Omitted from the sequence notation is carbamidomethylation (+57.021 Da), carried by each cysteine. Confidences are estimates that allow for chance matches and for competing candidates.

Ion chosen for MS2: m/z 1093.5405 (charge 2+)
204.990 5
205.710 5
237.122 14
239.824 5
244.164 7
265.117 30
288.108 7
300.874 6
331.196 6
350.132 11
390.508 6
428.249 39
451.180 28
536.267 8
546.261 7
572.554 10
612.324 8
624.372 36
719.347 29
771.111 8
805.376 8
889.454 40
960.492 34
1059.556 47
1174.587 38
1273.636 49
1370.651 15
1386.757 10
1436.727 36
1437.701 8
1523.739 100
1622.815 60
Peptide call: TYADIVSYVDVAGISCSPLR
Conf.: 99%
Other possibilities: none found
Mods: only the fixed ones
Share of listed intensity explained: 73%
Bonds covered: 11 of 19
Species: Mytilus edulis
Order not shown by the fragments: T1-Y2, A3-D4, G13-I14, S15-R20
Ions assigned: 1523.739 y14 | 1622.815 y15 | 1273.636 y12 | 1059.556 y10 | 889.454 y8 | 1174.587 y11 | 1436.727 y13 | 960.492 y9 | 265.117 b2 | 719.347 y6 | 451.180 b4 | 237.122 a2 | 350.132 internal YAD | 546.261 b5-H2O

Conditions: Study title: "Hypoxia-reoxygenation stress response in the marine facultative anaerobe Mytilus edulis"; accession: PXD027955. The sample was taken from Mytilus edulis. Sample details: material: digestive gland mitochondria; extract: phosphoprotein enrichment; treatment: hypoxia-reoxygenation (10 min anoxia, 15 min reoxygenation). Protein cleavage by trypsin. Recorded on Q Exactive.